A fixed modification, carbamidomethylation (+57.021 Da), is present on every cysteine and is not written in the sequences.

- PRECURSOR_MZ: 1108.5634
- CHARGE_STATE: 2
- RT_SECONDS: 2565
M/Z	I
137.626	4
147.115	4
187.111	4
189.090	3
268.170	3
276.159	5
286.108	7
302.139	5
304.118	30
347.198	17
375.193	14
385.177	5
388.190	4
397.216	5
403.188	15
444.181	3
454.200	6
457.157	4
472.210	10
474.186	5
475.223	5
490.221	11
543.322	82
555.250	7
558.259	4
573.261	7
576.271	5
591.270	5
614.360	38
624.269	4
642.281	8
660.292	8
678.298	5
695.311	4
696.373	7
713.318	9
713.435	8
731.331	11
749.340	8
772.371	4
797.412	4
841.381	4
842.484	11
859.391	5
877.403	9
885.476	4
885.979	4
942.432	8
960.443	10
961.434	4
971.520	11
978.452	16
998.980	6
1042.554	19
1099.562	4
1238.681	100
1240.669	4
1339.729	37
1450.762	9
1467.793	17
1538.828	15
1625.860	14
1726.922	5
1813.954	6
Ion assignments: y1 +K = 147.115, y2 +E = 276.159, y3 +A = 347.198, y5 +PV = 543.322, y6 +A = 614.360, y7 +V = 713.435, y9 +EE = 971.520, y10 +A = 1042.554, y12 +PV = 1238.681, y13 +T = 1339.729, y14 +Q = 1467.793, y15 +A = 1538.828, y16 +S = 1625.860, y17 +T = 1726.922, y18 +S = 1813.954, b2 +TS = 189.090, b3 +D = 304.118, b4 +V = 403.188, b5 +S = 490.221, b6 +T = 591.270, b7 +S = 678.298, b8 +A = 749.340, b9 +Q = 877.403, b10 +T = 978.452, y14-NH3 = 1450.762, b3-H2O = 286.108, b4-H2O = 385.177, b5-H2O = 472.210, b6-H2O = 573.261, b7-H2O = 660.292, b8-H2O = 731.331, b9-H2O = 859.391, b10-H2O = 960.443, b10-NH3 = 961.434, a4 = 375.193, precursor-H2O^2 = 1099.562, int. VS = 187.111, int. PVA = 268.170, int. SDV = 302.139, int. TSAQ = 388.190, int. PVAE = 397.216
Match: TSDVSTSAQTPVAEEVAPVAEK, 99%
PTMs: none
Molecular formula: C93H154N24O38
Calculated monoisotopic mass: 2215.0856 Da
Mass error: +12.0 ppm
Matched intensity: 83%
Cleavages seen: 17 of 21
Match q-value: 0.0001
Source protein: Endopeptidase p60 (CNY62_03815, A0A1D2L2U8)
Observed mass: 2215.112 Da

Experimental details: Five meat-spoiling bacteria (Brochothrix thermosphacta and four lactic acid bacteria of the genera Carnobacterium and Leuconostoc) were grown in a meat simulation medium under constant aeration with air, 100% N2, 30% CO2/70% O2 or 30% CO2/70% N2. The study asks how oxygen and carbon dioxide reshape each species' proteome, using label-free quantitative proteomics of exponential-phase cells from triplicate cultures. The sample: material: bacterial cells; medium: meat simulation medium; time: exponential growth phase. The digesting enzyme was trypsin. The instrument in this experiment was Q Exactive HF-X; ions were fragmented by HCD.